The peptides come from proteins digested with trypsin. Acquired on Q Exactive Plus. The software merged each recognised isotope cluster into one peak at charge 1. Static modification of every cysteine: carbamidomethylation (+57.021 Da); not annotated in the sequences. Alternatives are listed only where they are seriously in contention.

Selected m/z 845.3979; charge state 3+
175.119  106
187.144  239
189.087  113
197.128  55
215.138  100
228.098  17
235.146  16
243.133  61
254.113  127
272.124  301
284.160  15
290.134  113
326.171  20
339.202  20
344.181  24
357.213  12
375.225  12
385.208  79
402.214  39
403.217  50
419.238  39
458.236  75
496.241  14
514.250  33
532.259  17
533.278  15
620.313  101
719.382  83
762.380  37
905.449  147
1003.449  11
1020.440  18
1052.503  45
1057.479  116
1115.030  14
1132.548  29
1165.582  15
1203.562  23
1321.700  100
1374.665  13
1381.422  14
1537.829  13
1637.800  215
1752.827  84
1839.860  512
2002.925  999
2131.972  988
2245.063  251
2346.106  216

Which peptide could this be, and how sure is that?
TSTIEYSDNSDRLFGEVSNPFR [99%]

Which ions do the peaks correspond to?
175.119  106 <y1>
187.144  239 <internal TI-28>
189.087  113 <b2>
197.128  55 <internal TI-18>
215.138  100 <internal TI>
228.098  17 <unassigned>
235.146  16 <unassigned>
243.133  61 <internal IE>
254.113  127 <unassigned>
272.124  301 <b3-18>
284.160  15 <unassigned>
290.134  113 <b3>
326.171  20 <internal TIE-18>
339.202  20 <unassigned>
344.181  24 <internal TIE>
357.213  12 <unassigned>
375.225  12 <a4>
385.208  79 <b4-18>
402.214  39 <y3-17>
403.217  50 <b4>
419.238  39 <y3>
458.236  75 <unassigned>
496.241  14 <unassigned>
514.250  33 <b5-18>
532.259  17 <b5>
533.278  15 <y4>
620.313  101 <y5>
719.382  83 <y6>
762.380  37 <y13^2>
905.449  147 <y8>
1003.449  11 <unassigned>
1020.440  18 <unassigned>
1052.503  45 <y9>
1057.479  116 <y18-18^2>
1115.030  14 <unassigned>
1132.548  29 <unassigned>
1165.582  15 <y10>
1203.562  23 <unassigned>
1321.700  100 <y11>
1374.665  13 <unassigned>
1381.422  14 <unassigned>
1537.829  13 <unassigned>
1637.800  215 <y14>
1752.827  84 <y15>
1839.860  512 <y16>
2002.925  999 <y17>
2131.972  988 <y18>
2245.063  251 <y19>
2346.106  216 <y20>

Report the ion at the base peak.
Peak at m/z 2002.925, assigned y17: the last 17 residues (YSDNSDRLFGEVSNPFR), charge 1+.